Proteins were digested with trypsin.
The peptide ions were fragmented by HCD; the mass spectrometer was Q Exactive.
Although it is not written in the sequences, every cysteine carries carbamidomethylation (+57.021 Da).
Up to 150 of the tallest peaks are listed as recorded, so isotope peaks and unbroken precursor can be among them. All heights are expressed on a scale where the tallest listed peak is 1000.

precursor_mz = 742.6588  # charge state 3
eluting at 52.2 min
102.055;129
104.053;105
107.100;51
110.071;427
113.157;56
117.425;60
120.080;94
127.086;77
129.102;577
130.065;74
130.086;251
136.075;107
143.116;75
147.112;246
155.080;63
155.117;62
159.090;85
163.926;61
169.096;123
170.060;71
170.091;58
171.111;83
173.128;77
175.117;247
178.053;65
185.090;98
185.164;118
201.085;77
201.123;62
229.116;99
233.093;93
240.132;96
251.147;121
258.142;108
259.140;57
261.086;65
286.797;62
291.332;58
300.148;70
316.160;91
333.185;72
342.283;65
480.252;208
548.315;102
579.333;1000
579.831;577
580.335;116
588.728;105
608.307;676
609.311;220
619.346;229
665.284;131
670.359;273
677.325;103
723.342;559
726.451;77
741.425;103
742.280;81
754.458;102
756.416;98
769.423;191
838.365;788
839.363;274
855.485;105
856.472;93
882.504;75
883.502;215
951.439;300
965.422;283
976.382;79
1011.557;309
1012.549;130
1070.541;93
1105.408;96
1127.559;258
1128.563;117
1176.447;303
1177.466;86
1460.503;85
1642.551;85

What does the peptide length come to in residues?
20 amino acid residues.

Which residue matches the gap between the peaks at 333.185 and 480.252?
With a residue mass of 147.068, phenylalanine (F) matches the gap of 147.067.

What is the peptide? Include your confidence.
MENETHYAEAVIDN[Deamidated]GAFGTR, 99%

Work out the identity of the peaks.
y1 = 175.117 | y3 = 333.185 | y4 = 480.252 | y6 = 608.307 | y7 = 723.342 | y8 = 838.365 | y9 = 951.439 | b2 = 261.086 | b8 = 976.382 | b9 = 1105.408 | b10 = 1176.447 | b10++ = 588.728 | y2-NH3 = 259.140 | y3-NH3 = 316.160 | a2 = 233.093 | imm. E = 102.055 | imm. M = 104.053 | imm. H = 110.071 | imm. F = 120.080 | imm. Y = 136.075 | y6 13C = 609.311 | y8 13C = 839.363

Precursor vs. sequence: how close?
Theoretical m/z 742.6638; mass error -6.7 ppm.